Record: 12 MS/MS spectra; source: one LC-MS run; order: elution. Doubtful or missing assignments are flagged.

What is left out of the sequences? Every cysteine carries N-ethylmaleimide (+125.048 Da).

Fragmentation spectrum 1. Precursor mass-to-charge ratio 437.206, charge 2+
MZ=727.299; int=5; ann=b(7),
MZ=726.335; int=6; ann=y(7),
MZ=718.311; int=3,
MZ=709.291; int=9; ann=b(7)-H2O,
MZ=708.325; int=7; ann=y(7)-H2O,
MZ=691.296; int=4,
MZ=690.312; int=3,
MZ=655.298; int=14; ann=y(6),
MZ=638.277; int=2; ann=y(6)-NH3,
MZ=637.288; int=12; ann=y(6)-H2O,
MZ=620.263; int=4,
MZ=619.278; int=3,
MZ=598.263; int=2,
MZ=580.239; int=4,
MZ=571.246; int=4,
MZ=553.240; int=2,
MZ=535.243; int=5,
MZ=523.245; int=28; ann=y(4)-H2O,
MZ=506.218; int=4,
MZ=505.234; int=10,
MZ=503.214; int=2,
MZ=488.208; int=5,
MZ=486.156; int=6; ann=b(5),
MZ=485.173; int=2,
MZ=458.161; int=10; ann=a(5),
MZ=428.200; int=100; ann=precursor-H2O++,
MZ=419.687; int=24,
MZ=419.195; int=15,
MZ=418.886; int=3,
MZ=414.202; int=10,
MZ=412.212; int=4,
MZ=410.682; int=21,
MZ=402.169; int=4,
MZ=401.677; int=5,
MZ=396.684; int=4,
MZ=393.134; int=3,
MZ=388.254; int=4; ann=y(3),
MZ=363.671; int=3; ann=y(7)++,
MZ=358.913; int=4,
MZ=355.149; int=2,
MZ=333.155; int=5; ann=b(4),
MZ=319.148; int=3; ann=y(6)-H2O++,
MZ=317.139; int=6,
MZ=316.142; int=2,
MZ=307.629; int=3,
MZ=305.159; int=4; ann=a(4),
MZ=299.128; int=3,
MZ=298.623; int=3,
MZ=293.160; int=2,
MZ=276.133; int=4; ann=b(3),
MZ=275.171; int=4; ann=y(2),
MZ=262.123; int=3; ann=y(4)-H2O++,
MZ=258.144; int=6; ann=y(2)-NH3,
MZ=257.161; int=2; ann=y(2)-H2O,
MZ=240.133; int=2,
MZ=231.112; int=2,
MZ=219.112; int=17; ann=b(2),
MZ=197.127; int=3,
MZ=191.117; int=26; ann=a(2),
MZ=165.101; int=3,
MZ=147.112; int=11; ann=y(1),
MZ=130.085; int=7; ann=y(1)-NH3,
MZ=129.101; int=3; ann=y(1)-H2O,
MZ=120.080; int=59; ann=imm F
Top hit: FAGGEIQK, carrying an aluminium ion in place of three protons (+23.958 Da) at an undetermined site, probability 0.90

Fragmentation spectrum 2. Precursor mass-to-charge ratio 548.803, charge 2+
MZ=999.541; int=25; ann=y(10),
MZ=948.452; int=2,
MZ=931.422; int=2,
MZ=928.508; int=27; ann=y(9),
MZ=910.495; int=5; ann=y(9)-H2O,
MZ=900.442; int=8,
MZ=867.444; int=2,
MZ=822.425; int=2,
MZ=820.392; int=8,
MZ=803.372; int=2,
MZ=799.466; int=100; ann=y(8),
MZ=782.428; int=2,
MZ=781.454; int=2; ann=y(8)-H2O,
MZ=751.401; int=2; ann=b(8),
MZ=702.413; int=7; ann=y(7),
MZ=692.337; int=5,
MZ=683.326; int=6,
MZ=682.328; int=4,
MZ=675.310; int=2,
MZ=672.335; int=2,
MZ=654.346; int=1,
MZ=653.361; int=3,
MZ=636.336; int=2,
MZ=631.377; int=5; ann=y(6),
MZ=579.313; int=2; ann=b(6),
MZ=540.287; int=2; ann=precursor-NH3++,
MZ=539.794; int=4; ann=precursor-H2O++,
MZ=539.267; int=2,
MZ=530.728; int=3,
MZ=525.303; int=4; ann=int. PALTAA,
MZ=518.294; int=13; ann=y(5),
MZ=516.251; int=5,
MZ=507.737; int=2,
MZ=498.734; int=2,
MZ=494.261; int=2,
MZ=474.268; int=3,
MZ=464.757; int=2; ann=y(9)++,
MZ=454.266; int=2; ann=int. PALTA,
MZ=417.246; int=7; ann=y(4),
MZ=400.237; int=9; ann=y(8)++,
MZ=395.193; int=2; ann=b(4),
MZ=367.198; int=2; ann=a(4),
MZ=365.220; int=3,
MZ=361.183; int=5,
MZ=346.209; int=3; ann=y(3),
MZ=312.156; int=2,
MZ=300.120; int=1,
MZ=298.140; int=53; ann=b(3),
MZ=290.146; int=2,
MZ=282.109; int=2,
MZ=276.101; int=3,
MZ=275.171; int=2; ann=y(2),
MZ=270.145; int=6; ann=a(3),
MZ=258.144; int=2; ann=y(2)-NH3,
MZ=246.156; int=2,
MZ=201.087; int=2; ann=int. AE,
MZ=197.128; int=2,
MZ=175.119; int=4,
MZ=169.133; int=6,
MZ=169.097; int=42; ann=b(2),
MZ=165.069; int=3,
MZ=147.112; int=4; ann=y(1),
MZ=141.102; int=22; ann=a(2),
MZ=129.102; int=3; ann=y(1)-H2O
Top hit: PAEPALTAAQK, probability 0.99
PTMs: none | Elemental formula: C48H81N13O16 | Calculated monoisotopic mass: 1095.5924 Da

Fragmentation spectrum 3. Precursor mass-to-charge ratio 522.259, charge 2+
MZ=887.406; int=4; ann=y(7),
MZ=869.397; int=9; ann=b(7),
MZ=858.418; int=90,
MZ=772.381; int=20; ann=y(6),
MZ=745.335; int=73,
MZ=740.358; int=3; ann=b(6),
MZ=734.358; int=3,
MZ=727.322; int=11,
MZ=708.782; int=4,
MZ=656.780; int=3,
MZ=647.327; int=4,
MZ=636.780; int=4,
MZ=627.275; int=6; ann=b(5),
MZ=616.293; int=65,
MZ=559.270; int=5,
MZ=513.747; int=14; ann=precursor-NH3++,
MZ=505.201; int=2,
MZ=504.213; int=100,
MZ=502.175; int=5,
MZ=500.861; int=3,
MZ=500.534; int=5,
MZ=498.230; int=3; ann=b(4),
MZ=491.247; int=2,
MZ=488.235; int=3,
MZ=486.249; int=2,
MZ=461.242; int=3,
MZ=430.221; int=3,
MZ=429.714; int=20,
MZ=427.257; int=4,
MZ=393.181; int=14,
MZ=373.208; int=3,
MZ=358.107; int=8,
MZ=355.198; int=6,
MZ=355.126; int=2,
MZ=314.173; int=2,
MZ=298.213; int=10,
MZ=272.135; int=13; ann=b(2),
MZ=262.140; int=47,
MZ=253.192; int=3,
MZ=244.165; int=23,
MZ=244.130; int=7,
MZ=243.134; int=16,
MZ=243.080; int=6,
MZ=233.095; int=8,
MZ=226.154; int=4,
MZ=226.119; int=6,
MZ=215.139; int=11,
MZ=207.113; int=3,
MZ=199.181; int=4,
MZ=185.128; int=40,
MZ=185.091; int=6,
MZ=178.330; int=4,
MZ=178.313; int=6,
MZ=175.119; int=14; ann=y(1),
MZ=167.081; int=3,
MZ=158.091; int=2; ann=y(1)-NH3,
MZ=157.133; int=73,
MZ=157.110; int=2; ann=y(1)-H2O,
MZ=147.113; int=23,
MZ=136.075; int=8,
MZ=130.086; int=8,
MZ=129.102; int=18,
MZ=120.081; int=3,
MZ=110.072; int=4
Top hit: RDPEEIER, probability 0.85
PTMs: none | Elemental formula: C42H70N14O17 | Calculated monoisotopic mass: 1042.5043 Da

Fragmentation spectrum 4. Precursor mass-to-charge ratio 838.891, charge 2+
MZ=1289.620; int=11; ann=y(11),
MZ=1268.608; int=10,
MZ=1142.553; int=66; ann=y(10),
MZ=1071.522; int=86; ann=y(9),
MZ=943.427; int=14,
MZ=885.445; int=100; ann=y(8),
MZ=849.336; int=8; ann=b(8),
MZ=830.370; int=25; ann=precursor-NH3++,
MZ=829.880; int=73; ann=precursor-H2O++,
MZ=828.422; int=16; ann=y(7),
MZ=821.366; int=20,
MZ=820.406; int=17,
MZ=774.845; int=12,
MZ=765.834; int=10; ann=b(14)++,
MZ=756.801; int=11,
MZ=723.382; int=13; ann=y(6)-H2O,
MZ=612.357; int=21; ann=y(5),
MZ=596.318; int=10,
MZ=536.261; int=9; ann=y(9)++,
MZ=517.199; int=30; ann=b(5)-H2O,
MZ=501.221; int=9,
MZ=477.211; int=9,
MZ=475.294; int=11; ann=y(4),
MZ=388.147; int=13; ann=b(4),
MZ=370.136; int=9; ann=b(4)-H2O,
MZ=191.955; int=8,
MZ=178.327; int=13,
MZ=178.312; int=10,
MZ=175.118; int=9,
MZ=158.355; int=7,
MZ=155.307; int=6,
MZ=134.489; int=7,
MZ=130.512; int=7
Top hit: ESGNFAWGSEHATRK, probability 0.99
PTMs: none | Elemental formula: C72H105N23O24 | Calculated monoisotopic mass: 1675.7703 Da

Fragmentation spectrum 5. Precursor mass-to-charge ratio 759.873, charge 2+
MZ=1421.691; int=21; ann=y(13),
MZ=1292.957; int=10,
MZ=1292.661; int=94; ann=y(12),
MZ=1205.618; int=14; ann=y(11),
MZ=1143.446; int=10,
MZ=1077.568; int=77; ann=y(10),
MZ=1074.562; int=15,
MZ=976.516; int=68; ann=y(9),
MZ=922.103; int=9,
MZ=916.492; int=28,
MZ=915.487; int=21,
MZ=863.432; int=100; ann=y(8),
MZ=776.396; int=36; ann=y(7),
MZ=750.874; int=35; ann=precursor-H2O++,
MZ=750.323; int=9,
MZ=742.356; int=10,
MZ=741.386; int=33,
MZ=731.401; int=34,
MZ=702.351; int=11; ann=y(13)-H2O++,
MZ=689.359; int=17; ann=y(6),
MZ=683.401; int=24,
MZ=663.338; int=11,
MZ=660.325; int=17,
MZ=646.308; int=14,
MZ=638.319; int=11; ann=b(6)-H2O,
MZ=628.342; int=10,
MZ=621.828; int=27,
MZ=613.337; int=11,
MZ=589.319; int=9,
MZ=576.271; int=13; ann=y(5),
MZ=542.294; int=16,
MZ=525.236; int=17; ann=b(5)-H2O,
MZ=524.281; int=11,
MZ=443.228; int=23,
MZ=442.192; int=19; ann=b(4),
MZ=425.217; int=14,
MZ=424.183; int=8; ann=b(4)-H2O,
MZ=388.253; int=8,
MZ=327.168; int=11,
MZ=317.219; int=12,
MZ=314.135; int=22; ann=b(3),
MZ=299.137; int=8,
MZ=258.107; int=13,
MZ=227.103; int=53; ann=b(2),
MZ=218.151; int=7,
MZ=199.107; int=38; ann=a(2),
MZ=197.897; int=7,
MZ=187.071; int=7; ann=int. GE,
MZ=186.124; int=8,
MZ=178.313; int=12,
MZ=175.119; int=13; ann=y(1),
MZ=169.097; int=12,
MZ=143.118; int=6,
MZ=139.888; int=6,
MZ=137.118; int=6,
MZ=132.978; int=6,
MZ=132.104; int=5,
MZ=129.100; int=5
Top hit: PESQTLSSINTGER, probability 0.99
PTMs: none | Elemental formula: C61H103N19O26 | Calculated monoisotopic mass: 1517.7322 Da

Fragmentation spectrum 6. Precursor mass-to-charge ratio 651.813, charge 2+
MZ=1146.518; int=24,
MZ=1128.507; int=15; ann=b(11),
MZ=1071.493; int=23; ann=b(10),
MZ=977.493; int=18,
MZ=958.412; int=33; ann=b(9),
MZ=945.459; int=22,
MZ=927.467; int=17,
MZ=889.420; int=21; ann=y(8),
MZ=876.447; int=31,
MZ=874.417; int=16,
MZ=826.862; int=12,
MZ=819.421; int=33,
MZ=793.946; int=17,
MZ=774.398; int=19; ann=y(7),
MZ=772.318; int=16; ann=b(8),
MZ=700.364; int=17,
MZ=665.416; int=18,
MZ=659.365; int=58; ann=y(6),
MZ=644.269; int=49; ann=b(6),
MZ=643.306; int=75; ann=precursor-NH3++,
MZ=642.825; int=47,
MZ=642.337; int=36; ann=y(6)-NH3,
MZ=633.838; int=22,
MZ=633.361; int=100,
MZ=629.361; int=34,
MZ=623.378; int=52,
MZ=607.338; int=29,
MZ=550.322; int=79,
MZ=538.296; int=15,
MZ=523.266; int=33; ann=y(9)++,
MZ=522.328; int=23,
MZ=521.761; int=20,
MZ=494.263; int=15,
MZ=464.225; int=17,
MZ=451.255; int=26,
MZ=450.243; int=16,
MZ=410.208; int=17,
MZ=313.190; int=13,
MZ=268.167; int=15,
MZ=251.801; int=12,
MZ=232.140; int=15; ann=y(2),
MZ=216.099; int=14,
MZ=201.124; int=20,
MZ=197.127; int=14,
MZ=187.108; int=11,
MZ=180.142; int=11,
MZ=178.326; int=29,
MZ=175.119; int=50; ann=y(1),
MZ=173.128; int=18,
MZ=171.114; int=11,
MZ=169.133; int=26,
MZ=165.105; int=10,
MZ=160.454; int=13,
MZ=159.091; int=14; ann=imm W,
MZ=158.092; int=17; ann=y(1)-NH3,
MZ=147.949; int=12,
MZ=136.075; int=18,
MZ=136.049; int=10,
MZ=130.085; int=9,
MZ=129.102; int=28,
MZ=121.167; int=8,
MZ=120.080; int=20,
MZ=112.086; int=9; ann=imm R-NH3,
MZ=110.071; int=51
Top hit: AGERDDGAWIGR, probability 0.99
PTMs: none | Elemental formula: C54H83N19O19 | Calculated monoisotopic mass: 1301.6113 Da

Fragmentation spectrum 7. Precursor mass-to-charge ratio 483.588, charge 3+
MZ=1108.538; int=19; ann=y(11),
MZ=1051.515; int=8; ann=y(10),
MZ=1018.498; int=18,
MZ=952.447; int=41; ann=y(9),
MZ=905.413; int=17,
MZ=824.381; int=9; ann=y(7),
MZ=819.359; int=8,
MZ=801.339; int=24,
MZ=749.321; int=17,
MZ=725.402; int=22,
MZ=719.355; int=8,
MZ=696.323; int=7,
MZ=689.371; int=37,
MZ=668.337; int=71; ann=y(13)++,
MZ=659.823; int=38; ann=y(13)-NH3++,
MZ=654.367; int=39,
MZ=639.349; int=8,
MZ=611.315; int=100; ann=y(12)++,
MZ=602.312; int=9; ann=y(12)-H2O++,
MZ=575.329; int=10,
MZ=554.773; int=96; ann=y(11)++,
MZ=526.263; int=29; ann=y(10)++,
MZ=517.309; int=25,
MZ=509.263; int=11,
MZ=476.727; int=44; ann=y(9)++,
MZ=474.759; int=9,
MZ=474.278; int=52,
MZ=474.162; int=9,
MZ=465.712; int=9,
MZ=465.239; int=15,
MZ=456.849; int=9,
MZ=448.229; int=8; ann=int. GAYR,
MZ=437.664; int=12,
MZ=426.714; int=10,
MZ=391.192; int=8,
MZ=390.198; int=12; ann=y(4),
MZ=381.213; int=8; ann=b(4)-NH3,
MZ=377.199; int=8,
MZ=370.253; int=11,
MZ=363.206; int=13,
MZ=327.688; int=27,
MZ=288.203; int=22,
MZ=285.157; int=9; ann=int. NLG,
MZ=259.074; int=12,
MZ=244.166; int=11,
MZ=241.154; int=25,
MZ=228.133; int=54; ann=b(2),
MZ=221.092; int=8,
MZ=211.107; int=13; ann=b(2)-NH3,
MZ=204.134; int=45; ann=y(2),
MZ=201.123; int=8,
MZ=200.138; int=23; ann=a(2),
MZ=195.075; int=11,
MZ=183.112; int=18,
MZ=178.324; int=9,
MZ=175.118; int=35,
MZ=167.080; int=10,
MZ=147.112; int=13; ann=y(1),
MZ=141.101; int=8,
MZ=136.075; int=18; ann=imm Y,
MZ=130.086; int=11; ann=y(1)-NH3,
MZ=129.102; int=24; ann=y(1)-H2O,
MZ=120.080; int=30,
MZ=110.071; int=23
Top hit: INLGVGAYRDADGK, probability 0.99
PTMs: none | Elemental formula: C62H101N19O21 | Calculated monoisotopic mass: 1447.7419 Da

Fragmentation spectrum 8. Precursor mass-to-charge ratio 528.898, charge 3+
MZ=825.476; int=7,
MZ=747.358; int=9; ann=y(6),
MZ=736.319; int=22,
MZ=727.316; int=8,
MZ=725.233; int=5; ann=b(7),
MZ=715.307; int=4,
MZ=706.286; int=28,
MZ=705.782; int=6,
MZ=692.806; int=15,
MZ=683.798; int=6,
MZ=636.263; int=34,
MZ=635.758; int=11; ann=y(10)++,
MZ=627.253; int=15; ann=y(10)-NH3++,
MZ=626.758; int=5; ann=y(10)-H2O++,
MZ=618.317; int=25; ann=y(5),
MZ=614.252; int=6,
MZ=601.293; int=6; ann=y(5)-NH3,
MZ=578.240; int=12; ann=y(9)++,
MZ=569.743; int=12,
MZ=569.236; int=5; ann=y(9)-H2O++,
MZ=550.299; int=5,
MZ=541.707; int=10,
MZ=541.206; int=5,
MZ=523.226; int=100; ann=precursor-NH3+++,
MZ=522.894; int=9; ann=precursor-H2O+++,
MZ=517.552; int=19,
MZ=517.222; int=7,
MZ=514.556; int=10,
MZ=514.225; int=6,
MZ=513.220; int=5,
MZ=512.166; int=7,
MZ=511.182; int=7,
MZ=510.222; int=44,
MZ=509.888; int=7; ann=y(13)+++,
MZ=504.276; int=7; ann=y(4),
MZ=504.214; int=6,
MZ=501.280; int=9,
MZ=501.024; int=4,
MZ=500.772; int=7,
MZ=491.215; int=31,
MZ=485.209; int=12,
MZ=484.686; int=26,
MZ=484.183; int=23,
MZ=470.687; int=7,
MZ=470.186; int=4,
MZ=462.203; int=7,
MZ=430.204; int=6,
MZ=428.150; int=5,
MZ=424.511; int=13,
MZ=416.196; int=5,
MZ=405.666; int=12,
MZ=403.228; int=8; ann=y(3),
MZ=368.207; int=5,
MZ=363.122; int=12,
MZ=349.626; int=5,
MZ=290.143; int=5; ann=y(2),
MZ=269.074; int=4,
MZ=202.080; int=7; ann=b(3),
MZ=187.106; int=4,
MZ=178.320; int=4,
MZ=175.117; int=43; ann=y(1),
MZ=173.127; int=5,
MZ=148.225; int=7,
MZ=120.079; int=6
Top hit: GGSIDEQIENTLDR + a calcium ion in place of two protons (+37.947 Da) (site open), probability 0.45; GGSLDEQIENTLDR with a calcium ion in place of two protons (+37.947 Da); the site is not settled, probability 0.45
I/L variants: identical fragment masses.

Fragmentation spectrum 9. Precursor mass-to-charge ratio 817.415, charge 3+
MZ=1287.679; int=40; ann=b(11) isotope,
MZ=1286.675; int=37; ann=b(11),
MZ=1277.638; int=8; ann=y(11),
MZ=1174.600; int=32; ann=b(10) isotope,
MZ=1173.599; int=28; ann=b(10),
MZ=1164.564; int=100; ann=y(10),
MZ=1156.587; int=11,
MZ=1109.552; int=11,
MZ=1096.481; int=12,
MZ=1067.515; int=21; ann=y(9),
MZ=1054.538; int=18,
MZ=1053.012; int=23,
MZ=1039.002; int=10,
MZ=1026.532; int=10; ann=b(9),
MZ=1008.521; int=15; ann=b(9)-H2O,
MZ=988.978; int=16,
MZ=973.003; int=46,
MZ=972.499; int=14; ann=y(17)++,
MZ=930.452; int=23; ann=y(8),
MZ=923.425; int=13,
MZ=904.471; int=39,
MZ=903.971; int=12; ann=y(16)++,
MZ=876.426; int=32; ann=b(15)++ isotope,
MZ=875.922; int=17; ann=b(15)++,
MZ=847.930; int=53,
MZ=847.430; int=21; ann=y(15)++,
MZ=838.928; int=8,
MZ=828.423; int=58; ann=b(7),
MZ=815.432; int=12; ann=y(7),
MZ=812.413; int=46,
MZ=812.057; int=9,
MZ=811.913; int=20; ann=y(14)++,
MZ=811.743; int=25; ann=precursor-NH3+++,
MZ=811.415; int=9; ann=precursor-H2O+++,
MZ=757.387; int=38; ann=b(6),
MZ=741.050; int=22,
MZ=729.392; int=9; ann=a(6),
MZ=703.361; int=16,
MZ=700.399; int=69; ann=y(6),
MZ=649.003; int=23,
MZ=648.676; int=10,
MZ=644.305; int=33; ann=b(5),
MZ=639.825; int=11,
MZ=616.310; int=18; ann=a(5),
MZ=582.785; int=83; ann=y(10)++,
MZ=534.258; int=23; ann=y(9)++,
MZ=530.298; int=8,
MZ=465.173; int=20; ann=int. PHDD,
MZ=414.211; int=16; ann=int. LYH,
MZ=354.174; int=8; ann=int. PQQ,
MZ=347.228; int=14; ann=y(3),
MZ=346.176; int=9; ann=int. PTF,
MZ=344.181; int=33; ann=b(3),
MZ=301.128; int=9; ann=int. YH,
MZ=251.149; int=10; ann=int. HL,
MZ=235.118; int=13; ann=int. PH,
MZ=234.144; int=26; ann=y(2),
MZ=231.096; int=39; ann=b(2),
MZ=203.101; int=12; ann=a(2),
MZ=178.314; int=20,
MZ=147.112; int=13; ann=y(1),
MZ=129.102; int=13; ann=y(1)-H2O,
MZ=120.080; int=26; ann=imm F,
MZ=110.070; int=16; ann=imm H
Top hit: TELYHLAPTFLPHDDPQQLSK, probability 0.99
PTMs: none | Elemental formula: C112H168N28O34 | Calculated monoisotopic mass: 2449.2278 Da

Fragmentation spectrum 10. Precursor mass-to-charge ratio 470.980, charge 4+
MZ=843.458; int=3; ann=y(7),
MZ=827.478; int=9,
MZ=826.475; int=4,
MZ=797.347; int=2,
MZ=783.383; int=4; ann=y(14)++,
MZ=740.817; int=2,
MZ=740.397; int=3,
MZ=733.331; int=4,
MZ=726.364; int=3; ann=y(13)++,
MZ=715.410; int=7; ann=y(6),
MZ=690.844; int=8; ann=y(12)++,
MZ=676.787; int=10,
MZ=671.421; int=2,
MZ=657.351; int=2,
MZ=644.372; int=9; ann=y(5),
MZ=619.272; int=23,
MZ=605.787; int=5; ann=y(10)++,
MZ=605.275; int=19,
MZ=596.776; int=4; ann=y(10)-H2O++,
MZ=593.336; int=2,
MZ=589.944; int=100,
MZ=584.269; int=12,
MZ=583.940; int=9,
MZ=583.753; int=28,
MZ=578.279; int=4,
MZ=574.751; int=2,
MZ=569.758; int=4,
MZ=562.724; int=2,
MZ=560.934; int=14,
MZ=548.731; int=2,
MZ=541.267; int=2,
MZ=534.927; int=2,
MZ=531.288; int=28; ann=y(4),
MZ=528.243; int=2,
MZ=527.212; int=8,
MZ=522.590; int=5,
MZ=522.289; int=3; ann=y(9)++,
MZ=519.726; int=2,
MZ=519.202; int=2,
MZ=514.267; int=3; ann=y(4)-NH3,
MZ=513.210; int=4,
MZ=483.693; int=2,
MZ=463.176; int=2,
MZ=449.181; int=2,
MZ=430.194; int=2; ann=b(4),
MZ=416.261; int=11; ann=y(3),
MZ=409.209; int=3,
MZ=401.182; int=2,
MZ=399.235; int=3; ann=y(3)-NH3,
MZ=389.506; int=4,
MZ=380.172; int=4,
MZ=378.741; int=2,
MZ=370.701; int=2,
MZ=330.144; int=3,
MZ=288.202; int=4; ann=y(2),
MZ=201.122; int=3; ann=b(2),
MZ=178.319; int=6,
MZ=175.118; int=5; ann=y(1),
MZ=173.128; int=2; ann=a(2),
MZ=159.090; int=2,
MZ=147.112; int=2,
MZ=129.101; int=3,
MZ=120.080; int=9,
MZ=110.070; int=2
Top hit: ISDNAGIESIQALDQIR with a calcium ion in place of two protons (+37.947 Da) (unlocalised), probability 0.90

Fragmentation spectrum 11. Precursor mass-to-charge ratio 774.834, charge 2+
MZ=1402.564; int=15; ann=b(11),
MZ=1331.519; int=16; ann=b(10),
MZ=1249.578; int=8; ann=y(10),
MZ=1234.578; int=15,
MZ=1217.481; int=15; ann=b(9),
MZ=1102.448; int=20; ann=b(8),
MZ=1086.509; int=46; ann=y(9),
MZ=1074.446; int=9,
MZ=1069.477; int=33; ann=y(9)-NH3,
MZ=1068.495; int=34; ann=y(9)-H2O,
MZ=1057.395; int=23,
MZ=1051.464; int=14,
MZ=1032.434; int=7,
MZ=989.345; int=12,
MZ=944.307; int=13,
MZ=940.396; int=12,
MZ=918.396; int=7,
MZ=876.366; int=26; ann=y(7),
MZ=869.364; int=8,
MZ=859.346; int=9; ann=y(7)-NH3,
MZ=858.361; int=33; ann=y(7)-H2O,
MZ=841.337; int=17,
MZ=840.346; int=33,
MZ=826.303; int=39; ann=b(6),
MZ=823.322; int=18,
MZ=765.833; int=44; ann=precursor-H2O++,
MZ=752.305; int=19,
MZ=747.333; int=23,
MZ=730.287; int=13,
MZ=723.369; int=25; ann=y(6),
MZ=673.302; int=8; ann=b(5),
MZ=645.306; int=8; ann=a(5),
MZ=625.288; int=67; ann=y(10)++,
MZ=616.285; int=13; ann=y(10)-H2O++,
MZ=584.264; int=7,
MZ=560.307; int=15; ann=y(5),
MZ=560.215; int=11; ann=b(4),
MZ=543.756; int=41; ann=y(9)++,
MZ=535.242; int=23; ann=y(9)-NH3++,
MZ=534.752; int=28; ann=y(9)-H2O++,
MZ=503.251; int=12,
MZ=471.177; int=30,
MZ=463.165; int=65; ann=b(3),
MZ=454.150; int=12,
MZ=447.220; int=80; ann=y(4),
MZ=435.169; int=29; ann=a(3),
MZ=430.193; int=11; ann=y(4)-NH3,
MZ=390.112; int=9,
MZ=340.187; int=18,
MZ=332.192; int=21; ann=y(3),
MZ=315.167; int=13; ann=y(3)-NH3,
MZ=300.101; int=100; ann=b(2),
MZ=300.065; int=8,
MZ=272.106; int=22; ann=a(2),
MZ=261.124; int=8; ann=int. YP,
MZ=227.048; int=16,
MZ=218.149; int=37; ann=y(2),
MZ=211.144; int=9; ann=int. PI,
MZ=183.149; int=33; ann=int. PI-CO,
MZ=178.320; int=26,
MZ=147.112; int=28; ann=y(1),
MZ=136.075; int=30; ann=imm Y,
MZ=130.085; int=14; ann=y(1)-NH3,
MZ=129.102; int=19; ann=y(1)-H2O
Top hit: CAYPIEYIDNAK, carrying an aluminium ion in place of three protons (+23.958 Da) at an undetermined site, probability 0.90

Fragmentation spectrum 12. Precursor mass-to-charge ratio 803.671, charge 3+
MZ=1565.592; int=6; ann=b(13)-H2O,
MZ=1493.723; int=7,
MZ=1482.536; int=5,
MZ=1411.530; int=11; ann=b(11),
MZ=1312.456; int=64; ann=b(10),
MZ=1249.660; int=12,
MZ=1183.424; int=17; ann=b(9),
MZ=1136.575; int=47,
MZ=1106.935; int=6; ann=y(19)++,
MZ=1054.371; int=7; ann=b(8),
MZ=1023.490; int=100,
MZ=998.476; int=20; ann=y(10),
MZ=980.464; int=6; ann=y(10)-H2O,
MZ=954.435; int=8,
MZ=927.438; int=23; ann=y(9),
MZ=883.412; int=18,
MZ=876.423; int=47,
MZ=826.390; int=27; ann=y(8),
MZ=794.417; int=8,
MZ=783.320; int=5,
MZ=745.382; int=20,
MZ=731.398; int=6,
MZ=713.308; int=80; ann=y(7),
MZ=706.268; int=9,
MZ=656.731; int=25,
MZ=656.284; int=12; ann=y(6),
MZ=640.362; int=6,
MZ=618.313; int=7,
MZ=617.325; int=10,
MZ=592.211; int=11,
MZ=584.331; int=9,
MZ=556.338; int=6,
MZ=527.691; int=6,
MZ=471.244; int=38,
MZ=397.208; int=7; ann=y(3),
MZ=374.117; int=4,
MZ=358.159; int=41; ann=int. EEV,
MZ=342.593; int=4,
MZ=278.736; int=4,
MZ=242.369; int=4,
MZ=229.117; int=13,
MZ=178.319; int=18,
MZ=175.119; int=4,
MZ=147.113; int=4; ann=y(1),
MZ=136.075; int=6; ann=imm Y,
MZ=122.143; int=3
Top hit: VPYYSYIDEEVATLGGSDSYK with an iron(III) ion in place of three protons (+52.911 Da) (unlocalised), probability 0.90

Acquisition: The study's record names Yarrowia lipolytica and Rhodotorula toruloides. Sample conditions: strain: IFO0880; material: cells; method: label-free data-dependent acquisition, Orbitrap Fusion Lumos. Cleaved with trypsin. Fragmentation | HCD.